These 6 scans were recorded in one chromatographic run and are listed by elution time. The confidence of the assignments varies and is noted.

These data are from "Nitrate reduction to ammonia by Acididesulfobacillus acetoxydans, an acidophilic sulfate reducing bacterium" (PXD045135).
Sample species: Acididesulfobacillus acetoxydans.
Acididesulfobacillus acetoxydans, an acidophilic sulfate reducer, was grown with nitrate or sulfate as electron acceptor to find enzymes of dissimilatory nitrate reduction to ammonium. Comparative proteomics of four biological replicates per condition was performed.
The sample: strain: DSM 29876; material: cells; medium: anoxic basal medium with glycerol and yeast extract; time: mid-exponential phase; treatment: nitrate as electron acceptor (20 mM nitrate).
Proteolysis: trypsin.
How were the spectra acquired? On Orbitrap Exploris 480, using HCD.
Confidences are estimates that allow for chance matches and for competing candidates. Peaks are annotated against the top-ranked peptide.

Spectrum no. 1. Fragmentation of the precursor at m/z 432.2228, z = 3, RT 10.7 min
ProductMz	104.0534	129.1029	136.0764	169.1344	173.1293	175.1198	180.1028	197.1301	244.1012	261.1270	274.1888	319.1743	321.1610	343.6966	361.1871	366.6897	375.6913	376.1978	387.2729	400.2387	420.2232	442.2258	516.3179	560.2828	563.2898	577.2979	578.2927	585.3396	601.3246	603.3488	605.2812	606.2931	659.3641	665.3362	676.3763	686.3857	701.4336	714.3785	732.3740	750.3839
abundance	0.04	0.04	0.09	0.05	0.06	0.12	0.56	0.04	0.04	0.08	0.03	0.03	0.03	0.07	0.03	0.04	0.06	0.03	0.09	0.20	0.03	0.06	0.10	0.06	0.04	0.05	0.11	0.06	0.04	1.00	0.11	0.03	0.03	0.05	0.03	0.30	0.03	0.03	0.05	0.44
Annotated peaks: no ion series assigned
Top candidate: unknown

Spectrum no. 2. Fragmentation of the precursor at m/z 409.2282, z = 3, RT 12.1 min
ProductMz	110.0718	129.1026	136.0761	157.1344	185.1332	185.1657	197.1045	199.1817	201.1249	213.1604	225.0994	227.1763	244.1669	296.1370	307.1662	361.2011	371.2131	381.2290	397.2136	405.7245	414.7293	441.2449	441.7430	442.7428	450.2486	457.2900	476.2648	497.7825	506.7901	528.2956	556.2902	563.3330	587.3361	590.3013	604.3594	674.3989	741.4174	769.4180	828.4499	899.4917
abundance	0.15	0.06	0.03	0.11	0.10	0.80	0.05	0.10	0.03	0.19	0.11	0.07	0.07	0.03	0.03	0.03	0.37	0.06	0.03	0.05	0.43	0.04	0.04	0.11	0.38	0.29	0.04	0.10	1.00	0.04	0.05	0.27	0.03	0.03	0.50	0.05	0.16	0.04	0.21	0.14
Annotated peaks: no ion series assigned
Top candidate: no confident match

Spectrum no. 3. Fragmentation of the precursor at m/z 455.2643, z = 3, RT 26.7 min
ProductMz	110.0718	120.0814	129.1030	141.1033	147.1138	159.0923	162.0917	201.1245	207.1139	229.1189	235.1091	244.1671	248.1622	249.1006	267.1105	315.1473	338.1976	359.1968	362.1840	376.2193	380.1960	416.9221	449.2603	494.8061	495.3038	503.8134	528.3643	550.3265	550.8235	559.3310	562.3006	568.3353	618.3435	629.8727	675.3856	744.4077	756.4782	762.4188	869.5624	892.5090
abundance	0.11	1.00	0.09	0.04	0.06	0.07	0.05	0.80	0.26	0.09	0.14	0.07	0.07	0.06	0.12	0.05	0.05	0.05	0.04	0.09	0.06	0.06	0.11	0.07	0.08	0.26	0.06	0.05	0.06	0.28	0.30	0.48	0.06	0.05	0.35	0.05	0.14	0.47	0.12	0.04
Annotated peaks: 120.0814 is Imm-F | 201.1245 is b2 | 449.2603 is precursor-H2O^3 | 129.1030 is y1-H2O | 376.2193 is y3 | 248.1622 is y2 | 147.1138 is y1 | 359.1968 is y3-NH3
Top candidate: VTVTFIRNGQTK
Reliability: very weak, 35%
Close rivals: none

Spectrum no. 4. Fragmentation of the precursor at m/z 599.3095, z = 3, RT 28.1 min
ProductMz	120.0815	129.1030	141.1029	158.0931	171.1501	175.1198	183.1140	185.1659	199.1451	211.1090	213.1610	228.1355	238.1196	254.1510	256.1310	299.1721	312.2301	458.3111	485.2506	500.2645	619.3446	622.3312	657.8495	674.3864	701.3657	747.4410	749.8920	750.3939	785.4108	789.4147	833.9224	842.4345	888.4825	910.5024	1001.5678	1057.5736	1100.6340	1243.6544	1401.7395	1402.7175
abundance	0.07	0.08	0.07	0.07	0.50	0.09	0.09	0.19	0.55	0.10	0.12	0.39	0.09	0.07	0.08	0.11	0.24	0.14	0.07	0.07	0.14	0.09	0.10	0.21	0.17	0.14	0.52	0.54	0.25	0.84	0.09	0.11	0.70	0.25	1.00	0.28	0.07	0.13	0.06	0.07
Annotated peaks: 1057.5736 is y10-NH3 | 129.1030 is y1-H2O | 120.0815 is Imm-F
Top candidate: MNFVETGFVDPIGKNK
Reliability: very weak, 35%
Close rivals: QM(+15.99)LSQSAQSAKSTKQR as its M+1 isotope, very weak, 10%
Apparently also in the isolation window: INAPSAWFYKTETLR, charge 3, m/z 599.65; its peaks: 175.1198 is y1 | 228.1355 is b2 | 299.1721 is b3 | 619.3446 is y5 | 747.4410 is y6 | 910.5024 is y7 | 1243.6544 is y9

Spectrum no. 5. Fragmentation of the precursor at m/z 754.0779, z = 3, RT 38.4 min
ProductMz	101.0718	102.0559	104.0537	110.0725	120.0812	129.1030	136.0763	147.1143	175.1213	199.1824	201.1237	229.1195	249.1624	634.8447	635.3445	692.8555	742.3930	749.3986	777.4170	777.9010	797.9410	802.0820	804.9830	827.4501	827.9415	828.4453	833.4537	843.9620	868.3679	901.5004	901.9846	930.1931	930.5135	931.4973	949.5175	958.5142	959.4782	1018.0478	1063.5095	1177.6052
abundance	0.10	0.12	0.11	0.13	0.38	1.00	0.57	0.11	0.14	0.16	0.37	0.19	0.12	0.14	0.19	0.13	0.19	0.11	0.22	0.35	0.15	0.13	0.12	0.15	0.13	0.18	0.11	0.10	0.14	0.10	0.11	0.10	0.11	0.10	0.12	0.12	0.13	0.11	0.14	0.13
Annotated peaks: no ion series assigned
Top candidate: unassigned

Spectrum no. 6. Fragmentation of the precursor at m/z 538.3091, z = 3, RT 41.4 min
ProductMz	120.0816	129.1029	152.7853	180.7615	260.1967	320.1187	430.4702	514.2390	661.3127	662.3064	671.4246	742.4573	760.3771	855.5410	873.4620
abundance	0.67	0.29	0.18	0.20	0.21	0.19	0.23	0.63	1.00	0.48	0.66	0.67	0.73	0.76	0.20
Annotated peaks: no ion series assigned
Top candidate: not identified
Part of the spectrum fits: RGDGQFVLAGNIIVR, charge 3, m/z 538.98; its peaks: 514.2390 is b5 | 671.4246 is y6 | 742.4573 is y7 | 760.3771 is b7 | 855.5410 is y8 | 873.4620 is b8